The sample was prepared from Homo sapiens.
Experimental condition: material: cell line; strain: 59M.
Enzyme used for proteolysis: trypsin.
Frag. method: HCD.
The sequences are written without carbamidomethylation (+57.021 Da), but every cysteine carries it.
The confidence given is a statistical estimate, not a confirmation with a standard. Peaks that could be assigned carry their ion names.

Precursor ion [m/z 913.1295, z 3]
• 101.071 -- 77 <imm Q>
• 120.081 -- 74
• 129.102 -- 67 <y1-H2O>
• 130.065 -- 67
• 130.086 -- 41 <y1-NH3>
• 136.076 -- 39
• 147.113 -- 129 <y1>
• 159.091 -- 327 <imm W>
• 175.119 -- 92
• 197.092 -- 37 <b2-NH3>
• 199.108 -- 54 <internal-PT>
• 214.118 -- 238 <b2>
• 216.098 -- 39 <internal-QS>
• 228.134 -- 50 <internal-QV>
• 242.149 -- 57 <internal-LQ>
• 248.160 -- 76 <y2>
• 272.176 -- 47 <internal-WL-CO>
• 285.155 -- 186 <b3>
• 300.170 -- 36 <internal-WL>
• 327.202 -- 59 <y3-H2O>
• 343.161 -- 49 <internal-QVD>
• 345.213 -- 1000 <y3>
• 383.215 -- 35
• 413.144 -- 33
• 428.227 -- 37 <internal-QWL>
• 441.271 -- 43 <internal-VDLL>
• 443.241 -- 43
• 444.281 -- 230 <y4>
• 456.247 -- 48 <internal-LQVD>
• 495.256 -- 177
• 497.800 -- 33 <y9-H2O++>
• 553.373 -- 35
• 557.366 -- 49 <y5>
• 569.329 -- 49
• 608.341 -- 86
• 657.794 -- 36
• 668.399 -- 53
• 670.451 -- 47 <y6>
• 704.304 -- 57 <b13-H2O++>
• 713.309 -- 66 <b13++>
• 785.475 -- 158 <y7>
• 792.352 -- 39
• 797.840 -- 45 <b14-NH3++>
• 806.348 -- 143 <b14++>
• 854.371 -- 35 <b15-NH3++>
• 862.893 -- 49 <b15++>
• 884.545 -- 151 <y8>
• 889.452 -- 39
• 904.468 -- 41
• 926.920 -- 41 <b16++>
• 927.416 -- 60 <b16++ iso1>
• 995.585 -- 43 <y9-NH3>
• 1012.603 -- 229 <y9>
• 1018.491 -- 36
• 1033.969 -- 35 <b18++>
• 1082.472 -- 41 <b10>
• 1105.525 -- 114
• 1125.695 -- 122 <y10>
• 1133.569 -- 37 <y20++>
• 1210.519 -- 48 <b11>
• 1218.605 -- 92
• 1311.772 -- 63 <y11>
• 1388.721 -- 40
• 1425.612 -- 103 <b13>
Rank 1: VNAWTSGHNDQSQWLQVDLLVPTK via the M+1 peak - highly likely
Mods: none; Calculated mass: 2735.3667 Da; Share of listed intensity explained: 79%; Cleavages seen: 16 of 23; Neutral mass: 2736.367 Da (M+1 peak)